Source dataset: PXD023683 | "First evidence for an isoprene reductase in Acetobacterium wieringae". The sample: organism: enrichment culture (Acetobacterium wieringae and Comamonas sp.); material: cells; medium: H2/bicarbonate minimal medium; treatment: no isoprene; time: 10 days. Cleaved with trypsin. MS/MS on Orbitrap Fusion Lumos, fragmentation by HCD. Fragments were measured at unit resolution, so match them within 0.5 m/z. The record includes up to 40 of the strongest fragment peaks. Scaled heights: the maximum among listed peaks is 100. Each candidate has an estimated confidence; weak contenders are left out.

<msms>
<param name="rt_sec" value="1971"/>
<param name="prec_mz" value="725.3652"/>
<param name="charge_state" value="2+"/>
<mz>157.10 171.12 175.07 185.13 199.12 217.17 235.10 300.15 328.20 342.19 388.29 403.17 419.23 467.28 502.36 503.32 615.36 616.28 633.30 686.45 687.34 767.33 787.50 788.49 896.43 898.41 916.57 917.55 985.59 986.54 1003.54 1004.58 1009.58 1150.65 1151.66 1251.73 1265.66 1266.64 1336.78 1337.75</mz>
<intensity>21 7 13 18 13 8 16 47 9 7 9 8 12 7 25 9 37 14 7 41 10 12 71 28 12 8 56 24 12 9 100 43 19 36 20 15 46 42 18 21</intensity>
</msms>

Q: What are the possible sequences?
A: IADFSETALNNVR
Confidence: 90%

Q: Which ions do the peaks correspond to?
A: 157.10 -> a2 or y1-H2O | 175.07 -> y1 | 185.13 -> b2 | 300.15 -> b3 | 388.29 -> y3 | 419.23 -> a4 | 502.36 -> y4 | 503.32 -> y4 iso1 | 615.36 -> y5 | 616.28 -> y5 iso1 | 633.30 -> y11++ | 686.45 -> y6 | 687.34 -> y6 iso1 | 787.50 -> y7 | 788.49 -> y7 iso1 | 898.41 -> y8-H2O | 916.57 -> y8 | 917.55 -> y8 iso1 | 985.59 -> y9-H2O | 1003.54 -> y9 | 1004.58 -> y9 iso1 | 1150.65 -> y10 | 1151.66 -> y10 iso1 | 1265.66 -> y11 | 1266.64 -> y11 iso1 | 1336.78 -> y12

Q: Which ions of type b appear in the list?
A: b2 and b3.